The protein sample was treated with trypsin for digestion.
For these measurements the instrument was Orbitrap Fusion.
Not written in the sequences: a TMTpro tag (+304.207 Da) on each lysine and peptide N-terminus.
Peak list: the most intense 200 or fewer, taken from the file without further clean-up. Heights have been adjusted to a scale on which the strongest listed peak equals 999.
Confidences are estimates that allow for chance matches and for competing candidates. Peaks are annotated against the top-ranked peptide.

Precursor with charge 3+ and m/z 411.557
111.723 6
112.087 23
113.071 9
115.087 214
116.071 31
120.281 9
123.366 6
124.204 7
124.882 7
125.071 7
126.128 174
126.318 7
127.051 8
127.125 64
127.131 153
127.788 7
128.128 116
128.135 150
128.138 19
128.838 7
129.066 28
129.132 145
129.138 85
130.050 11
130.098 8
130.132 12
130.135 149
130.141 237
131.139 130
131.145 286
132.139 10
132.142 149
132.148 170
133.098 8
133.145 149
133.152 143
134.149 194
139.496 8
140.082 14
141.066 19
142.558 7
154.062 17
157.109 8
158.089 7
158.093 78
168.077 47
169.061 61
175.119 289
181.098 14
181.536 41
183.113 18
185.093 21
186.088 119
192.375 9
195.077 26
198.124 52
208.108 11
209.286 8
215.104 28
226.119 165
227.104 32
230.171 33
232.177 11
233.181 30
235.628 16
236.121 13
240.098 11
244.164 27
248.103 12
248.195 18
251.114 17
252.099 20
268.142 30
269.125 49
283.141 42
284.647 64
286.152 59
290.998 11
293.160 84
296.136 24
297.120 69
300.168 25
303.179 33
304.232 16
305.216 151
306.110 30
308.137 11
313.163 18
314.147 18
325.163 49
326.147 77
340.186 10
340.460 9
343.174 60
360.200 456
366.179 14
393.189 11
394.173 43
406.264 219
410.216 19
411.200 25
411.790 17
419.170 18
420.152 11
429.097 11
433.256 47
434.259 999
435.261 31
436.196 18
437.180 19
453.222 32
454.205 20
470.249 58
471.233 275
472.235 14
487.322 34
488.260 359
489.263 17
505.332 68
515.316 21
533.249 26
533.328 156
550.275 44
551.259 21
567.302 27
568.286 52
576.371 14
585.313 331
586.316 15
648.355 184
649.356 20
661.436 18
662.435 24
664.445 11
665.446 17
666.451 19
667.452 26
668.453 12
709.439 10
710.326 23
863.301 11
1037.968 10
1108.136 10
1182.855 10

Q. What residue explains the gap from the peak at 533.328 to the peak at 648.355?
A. The spacing of 115.027 matches aspartate (D), whose residue mass is 115.027.

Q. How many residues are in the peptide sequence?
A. Number of residues: 8.

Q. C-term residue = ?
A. The residue is arginine (R).

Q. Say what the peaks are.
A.
mz,ion
175.12,y(1)
303.18,y(2)
360.20,y(3)
488.26,y(4)
585.31,y(5)
293.16,y(5)++
434.26,b(1)
533.33,b(2)
648.36,b(3)
157.11,y(1)-H2O
158.09,y(1)-NH3
286.15,y(2)-NH3
343.17,y(3)-NH3
470.25,y(4)-H2O
471.23,y(4)-NH3
236.12,y(4)-NH3++
568.29,y(5)-NH3
284.65,y(5)-NH3++
515.32,b(2)-H2O
406.26,a(1)
505.33,a(2)
186.09,internal-QG
198.12,internal-PQ-CO
215.10,internal-VD
226.12,internal-PQ
283.14,internal-PQG
314.15,internal-QGQ
411.20,internal-PQGQ
112.09,immonium R-NH3
305.22,intact tag
126.13,reporter
127.13,reporter
127.13,reporter
128.13,reporter
128.14,reporter
128.14,reporter
129.13,reporter
129.14,reporter
130.13,reporter
130.14,reporter
130.14,reporter
131.14,reporter
131.15,reporter
132.14,reporter
132.14,reporter
132.15,reporter
133.15,reporter
133.15,reporter
134.15,reporter
435.26,b(1) 13C
472.24,y(4)-NH3 13C
489.26,y(4) 13C
586.32,y(5) 13C
649.36,b(3) 13C

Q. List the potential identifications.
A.
1. EVDPQGQR [very strong]

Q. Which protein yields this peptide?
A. Dynamin-1 (Dnm1, P39053), residues 192 to 199.

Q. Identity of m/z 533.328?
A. The ion b(2) gives the peak at m/z 533.328; it corresponds to the first 2 residues (EV), charge 1+.

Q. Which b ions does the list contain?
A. b1, b2 and b3.